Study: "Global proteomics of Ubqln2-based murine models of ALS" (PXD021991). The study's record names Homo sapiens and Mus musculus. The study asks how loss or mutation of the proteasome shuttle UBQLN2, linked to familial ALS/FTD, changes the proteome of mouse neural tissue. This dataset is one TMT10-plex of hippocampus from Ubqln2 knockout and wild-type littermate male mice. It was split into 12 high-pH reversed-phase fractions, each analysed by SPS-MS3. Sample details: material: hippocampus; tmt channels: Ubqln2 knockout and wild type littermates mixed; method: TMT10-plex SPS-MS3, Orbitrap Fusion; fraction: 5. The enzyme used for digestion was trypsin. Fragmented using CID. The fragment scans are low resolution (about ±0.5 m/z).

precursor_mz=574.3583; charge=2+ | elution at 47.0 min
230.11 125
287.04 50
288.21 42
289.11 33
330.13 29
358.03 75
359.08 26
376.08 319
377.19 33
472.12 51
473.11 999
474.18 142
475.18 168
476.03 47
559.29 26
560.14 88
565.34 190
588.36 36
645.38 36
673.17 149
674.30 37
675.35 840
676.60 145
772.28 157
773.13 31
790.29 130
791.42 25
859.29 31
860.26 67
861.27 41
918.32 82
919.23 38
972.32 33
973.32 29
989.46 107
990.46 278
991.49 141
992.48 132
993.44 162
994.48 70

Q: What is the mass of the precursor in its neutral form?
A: That works out to 1146.702 Da: (m/z − 1.00728) × 2.

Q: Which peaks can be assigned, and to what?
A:
- y1, 376.08
- y2, 475.18
- y3, 588.36
- y4, 675.35
- y5, 790.29
- b1, 287.04
- b3, 473.11
- b4, 560.14
- b5, 673.17
- b6, 772.28
- a2, 330.13
- parent-H2O++, 565.34
- y1 isotope, 377.19
- b3 isotope, 474.18
- y2 isotope, 476.03
- b5 isotope, 674.30
- b6 isotope, 773.13
- y5 isotope, 791.42

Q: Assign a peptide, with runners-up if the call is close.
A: (tmt)-GADSIVK(tmt) (very high)

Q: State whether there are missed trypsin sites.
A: Missed cleavages: none.